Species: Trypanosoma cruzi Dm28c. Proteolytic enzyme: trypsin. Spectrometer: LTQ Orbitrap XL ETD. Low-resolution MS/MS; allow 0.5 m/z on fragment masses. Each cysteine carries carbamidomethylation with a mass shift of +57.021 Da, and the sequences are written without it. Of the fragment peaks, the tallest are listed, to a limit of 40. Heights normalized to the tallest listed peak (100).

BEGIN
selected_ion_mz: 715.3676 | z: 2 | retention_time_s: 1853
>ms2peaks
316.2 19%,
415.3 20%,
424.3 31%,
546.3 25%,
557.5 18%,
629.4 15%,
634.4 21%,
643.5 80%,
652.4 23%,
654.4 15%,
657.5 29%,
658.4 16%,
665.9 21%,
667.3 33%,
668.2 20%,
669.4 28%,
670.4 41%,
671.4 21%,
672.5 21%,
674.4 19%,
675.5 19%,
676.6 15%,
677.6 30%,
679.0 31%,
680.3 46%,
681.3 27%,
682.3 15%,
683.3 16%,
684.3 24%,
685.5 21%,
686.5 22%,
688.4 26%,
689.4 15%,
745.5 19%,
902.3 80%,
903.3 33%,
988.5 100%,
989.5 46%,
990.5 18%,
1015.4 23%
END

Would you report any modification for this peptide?
No modification to report.

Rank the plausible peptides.
SGPTVDQAQTGAVAK
How sure: 99%
Other candidates: none in contention

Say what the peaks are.
b5-H2O at 424.3 | y6 at 546.3 | b6 at 557.5 | y13^2 at 643.5 | b7-H2O at 667.3 | y7 at 674.4 | y8 at 745.5 | y10 at 988.5 | y10 M+1 at 989.5

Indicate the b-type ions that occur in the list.
b6.

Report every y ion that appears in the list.
y6, y7, y8, y10 and y13.